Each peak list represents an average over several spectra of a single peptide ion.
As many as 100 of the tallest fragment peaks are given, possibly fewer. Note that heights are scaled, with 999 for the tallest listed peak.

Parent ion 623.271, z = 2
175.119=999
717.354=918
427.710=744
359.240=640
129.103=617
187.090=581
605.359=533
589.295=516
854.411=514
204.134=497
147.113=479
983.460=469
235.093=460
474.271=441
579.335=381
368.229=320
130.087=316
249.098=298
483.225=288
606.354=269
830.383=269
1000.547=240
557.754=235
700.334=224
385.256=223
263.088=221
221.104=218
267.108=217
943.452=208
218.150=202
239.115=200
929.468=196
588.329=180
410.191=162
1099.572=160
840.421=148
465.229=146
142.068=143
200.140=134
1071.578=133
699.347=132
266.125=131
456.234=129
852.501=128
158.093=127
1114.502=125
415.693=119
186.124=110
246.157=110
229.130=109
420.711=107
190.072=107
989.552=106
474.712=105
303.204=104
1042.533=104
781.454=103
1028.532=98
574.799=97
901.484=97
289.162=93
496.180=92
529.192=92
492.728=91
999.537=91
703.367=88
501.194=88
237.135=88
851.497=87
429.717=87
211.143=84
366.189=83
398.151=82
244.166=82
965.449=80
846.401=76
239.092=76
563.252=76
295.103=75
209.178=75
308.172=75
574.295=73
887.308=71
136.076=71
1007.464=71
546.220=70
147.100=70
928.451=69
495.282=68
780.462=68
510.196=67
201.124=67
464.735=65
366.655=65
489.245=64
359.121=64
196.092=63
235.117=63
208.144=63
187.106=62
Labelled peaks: 175.119 is y_1, 246.157 is y_2, 359.240 is y_3, 474.271 is y_4, 589.295 is y_5, 717.354 is y_6, 854.411 is y_7, 427.710 is y_7 2+, 983.460 is y_8, 1114.502 is y_9, 557.754 is y_9 2+, 263.088 is b_2, 529.192 is b_4, 887.308 is b_7, 158.093 is y_1-NH3, 229.130 is y_2-NH3, 699.347 is y_6-H2O, 700.334 is y_6-NH3, 965.449 is y_8-H2O, 483.225 is y_8-H2O 2+, 235.093 is a_2, 501.194 is a_4, 359.121 is QDD internal, 398.151 is MEH internal, 496.180 is HQDD internal, 510.196 is EHQD internal
Peptide candidates:
1) MMEHQDDLAR (prob. 99%)
Formula: C49H80N16O18S2 | Backbone bonds with an ion: 9 of 9 | Source protein: Succinate-semialdehyde dehydrogenase [NADP(+)] GabD (gabD, P25526) | Residues: 83-92

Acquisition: The sample under study is from Escherichia coli. How were the ions fragmented? By HCD.